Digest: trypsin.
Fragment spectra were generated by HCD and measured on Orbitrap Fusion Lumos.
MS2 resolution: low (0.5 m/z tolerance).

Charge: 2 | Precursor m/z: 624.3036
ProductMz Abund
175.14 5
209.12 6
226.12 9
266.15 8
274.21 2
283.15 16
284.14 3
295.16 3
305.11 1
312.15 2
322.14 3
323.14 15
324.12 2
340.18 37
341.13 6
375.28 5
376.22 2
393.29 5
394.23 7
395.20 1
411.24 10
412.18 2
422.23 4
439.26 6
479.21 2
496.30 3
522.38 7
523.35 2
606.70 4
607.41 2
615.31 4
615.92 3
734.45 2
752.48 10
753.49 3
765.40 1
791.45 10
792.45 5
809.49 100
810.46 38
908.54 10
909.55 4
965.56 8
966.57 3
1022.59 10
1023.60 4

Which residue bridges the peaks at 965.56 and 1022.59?
That is a gap of 57.03, so it matches glycine (G) (residue mass 57.02).

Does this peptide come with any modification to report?
Modified: yes (cyclisation to pyroglutamate on the N-terminus).

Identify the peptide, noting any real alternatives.
(-17.03)-QNGGVGETFTVR (secure)

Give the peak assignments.
175.14 [y_1+]; 274.21 [y_2+]; 375.28 [y_3+]; 522.38 [y_4+]; 752.48 [y_6+]; 809.49 [y_7+]; 908.54 [y_8+]; 965.56 [y_9+]; 1022.59 [y_10+]; 226.12 [b_2+]; 283.15 [b_3+]; 340.18 [b_4+]; 439.26 [b_5+]; 496.30 [b_6+]; 734.45 [y_6-H2O+]; 791.45 [y_7-H2O+]; 209.12 [b_2-NH3+]; 266.15 [b_3-NH3+]; 322.14 [b_4-H2O+]; 323.14 [b_4-NH3+]; 422.23 [b_5-NH3+]; 479.21 [b_6-NH3+]; 411.24 [a_5+]; 615.31 [precursor-H2O++]; 523.35 [y_4+ iso1]; 753.49 [y_6+ iso1]; 810.46 [y_7+ iso1]; 909.55 [y_8+ iso1]; 966.57 [y_9+ iso1]; 1023.60 [y_10+ iso1]

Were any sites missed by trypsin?
It has none.

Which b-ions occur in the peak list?
b2, b3, b4, b5 and b6.

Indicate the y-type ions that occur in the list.
y1, y2, y3, y4, y6, y7, y8, y9 and y10.